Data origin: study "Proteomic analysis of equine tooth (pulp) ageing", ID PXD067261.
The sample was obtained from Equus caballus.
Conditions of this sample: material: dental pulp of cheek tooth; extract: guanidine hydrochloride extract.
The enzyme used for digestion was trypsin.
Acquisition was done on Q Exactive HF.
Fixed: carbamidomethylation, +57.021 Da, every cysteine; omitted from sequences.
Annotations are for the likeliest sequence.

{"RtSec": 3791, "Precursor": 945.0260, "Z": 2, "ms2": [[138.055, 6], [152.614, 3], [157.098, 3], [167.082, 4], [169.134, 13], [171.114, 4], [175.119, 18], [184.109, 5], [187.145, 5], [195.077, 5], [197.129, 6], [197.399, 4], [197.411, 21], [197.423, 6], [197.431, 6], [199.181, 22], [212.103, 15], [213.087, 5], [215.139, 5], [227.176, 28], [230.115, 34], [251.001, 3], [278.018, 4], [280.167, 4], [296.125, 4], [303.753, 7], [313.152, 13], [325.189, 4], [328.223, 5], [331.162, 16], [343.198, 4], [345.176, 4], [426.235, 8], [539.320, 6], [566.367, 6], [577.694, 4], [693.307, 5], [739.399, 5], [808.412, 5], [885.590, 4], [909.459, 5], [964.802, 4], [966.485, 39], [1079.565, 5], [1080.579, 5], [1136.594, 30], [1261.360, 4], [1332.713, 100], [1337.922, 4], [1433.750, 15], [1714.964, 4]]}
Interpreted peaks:
- 175.119: y1 +R
- 808.412: y7
- 909.459: y8 +T
- 966.485: y9 +G
- 1079.565: y10 +L
- 1136.594: y11 +G
- 1332.713: y13 +PV
- 1433.750: y14 +T
- 227.176: b2 +LL
- 328.223: b3 +T
- 539.320: b5-H2O
- 199.181: a2
- 157.098: int(VG)
- 169.134: int(PV-CO)
- 171.114: int(GL)
- 187.145: int(LT-CO)
- 197.129: int(PV)
- 212.103: int(TQ-H2O)
- 215.139: int(LT)
- 230.115: int(TQ)
- 313.152: int(TQT-H2O)
- 325.189: int(LTQ-H2O)
- 331.162: int(TQT)
- 343.198: int(LTQ)
- 426.235: int(QTPV)
Proposed peptide: LLTQTPVGLGTCGGFLVR - very strong
Chemical formula: C84H141N23O24S; Mass error: +7.1 ppm; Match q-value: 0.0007; From protein: Cathepsin G (CTSG, A0A5F5PKL6); Residues: 38-55; Taxon: Equus caballus; Measured neutral mass: 1888.037 Da; Termini: one end was not made by the enzyme; Order not shown by the fragments: P6-V7, C12-V17